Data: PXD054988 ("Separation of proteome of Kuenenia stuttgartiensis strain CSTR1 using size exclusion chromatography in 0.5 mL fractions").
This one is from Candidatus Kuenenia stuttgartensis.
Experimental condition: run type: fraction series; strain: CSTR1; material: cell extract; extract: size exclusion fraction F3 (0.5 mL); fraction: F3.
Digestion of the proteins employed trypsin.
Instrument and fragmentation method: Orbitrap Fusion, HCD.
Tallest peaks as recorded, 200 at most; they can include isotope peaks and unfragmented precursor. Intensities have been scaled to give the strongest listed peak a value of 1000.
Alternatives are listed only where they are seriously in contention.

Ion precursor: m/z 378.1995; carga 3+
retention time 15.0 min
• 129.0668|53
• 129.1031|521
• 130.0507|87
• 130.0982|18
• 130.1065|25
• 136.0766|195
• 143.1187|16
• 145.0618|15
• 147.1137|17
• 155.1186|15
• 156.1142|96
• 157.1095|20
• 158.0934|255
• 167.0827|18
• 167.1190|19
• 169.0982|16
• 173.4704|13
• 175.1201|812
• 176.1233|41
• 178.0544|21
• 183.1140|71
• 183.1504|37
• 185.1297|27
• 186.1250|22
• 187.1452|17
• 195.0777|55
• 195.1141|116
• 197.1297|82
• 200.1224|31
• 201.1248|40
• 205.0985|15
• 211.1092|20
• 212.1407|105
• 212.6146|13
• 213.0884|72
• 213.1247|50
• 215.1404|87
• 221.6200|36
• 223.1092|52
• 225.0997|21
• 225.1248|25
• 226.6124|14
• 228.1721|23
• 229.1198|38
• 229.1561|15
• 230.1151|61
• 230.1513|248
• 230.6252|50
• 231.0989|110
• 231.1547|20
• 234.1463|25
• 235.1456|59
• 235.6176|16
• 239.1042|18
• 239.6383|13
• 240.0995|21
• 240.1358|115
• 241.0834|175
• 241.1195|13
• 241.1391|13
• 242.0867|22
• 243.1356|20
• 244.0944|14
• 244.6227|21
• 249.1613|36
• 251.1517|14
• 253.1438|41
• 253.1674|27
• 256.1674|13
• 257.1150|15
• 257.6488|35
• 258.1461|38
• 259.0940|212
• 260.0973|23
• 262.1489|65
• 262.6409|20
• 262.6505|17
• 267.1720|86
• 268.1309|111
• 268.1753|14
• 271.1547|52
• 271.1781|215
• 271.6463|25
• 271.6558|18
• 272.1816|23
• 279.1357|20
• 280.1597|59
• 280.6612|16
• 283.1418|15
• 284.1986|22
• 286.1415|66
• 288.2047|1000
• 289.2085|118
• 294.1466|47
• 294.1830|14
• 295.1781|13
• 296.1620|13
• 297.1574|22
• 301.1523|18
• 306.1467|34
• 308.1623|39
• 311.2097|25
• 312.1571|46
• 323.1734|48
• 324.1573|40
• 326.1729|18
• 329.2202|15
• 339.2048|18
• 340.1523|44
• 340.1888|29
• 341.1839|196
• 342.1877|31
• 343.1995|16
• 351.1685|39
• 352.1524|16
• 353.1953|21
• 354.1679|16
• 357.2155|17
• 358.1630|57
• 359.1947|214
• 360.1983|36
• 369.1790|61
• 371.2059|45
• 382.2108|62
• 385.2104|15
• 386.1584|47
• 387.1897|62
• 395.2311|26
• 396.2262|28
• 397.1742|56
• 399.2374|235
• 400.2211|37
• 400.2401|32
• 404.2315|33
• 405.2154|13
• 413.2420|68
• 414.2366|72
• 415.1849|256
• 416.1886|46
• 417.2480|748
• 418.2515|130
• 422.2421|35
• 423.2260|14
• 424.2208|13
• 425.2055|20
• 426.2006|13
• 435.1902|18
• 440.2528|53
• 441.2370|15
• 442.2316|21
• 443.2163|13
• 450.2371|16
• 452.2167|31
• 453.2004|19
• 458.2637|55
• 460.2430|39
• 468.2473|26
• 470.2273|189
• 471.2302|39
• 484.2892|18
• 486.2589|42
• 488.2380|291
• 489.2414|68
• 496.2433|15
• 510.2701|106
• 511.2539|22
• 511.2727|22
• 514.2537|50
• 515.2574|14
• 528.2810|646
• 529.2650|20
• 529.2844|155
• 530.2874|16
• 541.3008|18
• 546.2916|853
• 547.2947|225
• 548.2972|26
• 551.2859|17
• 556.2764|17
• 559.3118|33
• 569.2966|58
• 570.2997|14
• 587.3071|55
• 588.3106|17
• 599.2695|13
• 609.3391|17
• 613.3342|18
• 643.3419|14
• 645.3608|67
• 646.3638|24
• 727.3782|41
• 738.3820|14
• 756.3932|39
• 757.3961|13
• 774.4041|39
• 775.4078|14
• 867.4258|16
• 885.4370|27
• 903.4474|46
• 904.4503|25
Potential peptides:
* TKEEVEELR (prob. 99%)
Modified residues: none
Chemical formula: C47H81N13O19
Mass error: -0.4 ppm
Matched intensity: 64%
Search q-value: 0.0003
Protein: Small ribosomal subunit protein uS5 (rpsE, Q1Q159)
Protein's organism: Kuenenia stuttgartiensis
Order taken from the database: T1-K2
Marked peaks: y1-H2O (157.1095), y1-NH3 (158.0934), y1 (175.1201), y1 iso1 (176.1233), y3-H2O²⁺ (200.1224), int(EV-CO) (201.1248), int(EV-H2O) (211.1092), b2-H2O (212.1407), b2-NH3 (213.1247), int(EL-CO) (215.1404), int(EL-H2O) (225.1248), int(EV) (229.1198), b2 (230.1513), int(EE-CO) (231.0989), b2 iso1 (231.1547), b4-H2O²⁺ (235.6176), int(KE-H2O) (240.1358), int(EE-H2O) (241.0834), int(KE-H2O) iso1 (241.1391), int(EE-H2O) iso1 (242.0867), int(EL) (243.1356), b4²⁺ (244.6227), int(KE) (258.1461), int(EE) (259.0940), int(EE) iso1 (260.0973), y2-NH3 (271.1781), y2-NH3 iso1 (272.1816), y2 (288.2047), y2 iso1 (289.2085), int(EEV-H2O) (340.1523), b3-H2O (341.1839), b3-H2O iso1 (342.1877), int(EEV) (358.1630), b3 (359.1947), b3 iso1 (360.1983), int(KEE-H2O) (369.1790), int(KEE) (387.1897), y3-H2O (399.2374), y3-NH3 (400.2211), y3-H2O iso1 (400.2401), y3 (417.2480), y3 iso1 (418.2515), a4 (460.2430), b4-H2O (470.2273), b4-H2O iso1 (471.2302), int(KEEV) (486.2589), b4 (488.2380), b4 iso1 (489.2414), y4-H2O (528.2810), y4-NH3 (529.2650), y4-H2O iso1 (529.2844), y4-H2O iso2 (530.2874), y4 (546.2916), y4 iso1 (547.2947), y4 iso2 (548.2972), a5 (559.3118), b5-H2O (569.2966), b5-H2O iso1 (570.2997), b5 (587.3071), b5 iso1 (588.3106), y5 (645.3608), y5 iso1 (646.3638), y6-H2O (756.3932), y6-H2O iso1 (757.3961), y6 (774.4041), y6 iso1 (775.4078), y7-H2O (885.4370), y7 (903.4474), y7 iso1 (904.4503)